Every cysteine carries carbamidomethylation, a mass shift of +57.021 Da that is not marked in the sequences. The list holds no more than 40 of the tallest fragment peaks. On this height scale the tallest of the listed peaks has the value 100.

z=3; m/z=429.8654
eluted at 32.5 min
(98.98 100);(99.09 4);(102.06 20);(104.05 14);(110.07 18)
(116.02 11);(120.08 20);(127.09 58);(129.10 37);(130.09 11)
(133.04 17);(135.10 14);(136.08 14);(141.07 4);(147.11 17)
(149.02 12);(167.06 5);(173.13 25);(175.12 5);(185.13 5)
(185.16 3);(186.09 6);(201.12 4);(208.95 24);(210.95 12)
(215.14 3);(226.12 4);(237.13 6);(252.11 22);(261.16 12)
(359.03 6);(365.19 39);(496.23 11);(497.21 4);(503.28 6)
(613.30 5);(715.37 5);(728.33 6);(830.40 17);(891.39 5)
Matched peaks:
mz,ion
147.11,y1+
261.16,y2+
503.28,y4+
252.11,b2+
365.19,b3+
496.23,b4+
129.10,y1-H2O+
130.09,y1-NH3+
102.06,immonium E
104.05,immonium M
110.07,immonium H
133.04,immonium C(cam)
Interpretation: NHLMCEEINK, 99%
Calculated mass: 1286.5747 Da
Matched intensity: 37%
Bonds covered: 6 of 9
Neutral mass: 1286.574 Da
Order not fixed by the main ion series: N1-H2, C5-E6, E7-I8

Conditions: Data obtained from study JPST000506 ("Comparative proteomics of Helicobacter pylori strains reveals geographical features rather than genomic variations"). Experimental condition: organism: Helicobacter pylori. Peptides were generated by digestion with trypsin.